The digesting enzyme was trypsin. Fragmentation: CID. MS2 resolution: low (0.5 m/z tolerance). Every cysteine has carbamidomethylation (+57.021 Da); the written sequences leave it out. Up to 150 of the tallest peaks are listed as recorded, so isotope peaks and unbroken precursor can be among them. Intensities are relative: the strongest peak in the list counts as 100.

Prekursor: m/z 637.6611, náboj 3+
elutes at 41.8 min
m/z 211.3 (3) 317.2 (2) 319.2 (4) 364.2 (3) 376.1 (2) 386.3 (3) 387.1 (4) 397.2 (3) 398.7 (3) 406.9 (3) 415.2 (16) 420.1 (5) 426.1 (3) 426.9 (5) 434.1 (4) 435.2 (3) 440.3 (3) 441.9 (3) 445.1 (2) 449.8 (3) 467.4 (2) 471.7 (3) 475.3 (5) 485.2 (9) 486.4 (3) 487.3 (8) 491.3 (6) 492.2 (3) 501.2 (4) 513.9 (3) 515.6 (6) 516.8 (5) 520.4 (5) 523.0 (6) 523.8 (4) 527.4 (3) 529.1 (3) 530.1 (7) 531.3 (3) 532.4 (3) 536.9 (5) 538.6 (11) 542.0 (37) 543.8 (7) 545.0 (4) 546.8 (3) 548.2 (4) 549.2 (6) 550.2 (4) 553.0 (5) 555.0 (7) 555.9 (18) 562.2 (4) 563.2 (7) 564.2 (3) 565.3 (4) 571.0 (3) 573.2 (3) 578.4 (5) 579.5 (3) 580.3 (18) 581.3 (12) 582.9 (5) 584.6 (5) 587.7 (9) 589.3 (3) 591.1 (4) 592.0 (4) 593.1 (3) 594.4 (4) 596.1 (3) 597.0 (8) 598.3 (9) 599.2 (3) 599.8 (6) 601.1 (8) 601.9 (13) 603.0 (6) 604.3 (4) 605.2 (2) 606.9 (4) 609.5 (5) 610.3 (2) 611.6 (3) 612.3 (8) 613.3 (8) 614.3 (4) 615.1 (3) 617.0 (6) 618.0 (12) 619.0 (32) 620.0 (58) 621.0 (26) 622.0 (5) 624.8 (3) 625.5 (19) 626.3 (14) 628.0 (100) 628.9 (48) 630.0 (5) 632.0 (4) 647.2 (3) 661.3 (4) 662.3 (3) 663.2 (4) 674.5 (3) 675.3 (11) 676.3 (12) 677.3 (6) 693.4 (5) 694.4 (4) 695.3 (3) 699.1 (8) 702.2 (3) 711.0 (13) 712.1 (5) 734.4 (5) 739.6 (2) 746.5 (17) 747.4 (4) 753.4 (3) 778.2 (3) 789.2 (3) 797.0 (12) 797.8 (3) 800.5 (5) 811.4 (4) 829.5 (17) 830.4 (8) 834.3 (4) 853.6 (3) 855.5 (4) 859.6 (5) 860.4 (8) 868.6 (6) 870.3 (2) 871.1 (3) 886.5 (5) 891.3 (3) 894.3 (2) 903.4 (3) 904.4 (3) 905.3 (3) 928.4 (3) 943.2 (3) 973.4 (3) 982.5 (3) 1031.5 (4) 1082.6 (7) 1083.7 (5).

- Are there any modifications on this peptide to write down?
  No modifications to list.

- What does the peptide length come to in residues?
  Peptide length = 21 residues.

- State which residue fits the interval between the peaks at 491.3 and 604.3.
  The step is 113.0; leucine or isoleucine (L/I) has residue mass 113.1 and matches it.

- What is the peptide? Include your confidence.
  RPGDAAGGATDLPAGLATGSR (confidence 0.98)

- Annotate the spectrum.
  m/z 319.2: y3
m/z 415.2: y9^2+
m/z 426.1: b4
m/z 485.2: b11^2+
m/z 491.3: y5
m/z 542.0: b12^2+
m/z 580.3: y12^2+
m/z 604.3: y6
m/z 625.5: b7
m/z 711.0: b16^2+
m/z 746.5: b17^2+
m/z 753.4: b9
m/z 797.0: b18^2+
m/z 829.5: y9 or y19^2+
m/z 1082.6: b12
m/z 1083.7: b12 isotope

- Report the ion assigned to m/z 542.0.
  Ion b12^2+ is the peak at m/z 542.0: the first 12 residues (RPGDAAGGATDL), charge 2+.